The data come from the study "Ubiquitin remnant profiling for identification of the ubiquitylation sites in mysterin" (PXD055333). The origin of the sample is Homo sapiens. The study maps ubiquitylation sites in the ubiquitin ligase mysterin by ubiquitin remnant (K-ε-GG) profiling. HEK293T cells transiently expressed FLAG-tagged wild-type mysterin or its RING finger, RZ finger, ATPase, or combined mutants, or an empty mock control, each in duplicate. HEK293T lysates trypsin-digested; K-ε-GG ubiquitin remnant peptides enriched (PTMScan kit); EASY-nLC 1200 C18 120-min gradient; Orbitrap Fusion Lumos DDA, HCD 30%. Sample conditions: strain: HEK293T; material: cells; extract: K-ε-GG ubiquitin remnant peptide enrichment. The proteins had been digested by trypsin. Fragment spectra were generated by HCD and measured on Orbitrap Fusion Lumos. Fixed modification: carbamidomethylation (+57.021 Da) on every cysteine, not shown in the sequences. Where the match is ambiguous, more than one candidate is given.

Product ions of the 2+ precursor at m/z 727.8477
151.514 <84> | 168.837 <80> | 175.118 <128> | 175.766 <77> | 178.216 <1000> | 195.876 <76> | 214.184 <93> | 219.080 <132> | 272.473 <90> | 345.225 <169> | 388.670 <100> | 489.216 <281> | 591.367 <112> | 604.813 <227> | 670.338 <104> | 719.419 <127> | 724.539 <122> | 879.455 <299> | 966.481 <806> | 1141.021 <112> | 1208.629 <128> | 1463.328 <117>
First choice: DMK(gg)SCQFVAVR
Assignment confidence: very strong
Modified residues: a diglycine remnant of ubiquitin on K3; Formula: C60H99N19O19S2; Explained intensity: 56%; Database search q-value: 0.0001; From protein: Bifunctional glutamate/proline--tRNA ligase (EPRS1, P07814); Residues: 1373-1383; Organism: Homo sapiens; Precursor neutral mass: 1453.681 Da
Fragment assignments: y1 (175.118), a2 (219.080), y3 (345.225), b3 (489.216), y5 (591.367), y9++ (604.813), y10++ (670.338), y6 (719.419), y7 (879.455), y8 (966.481), y9 (1208.629)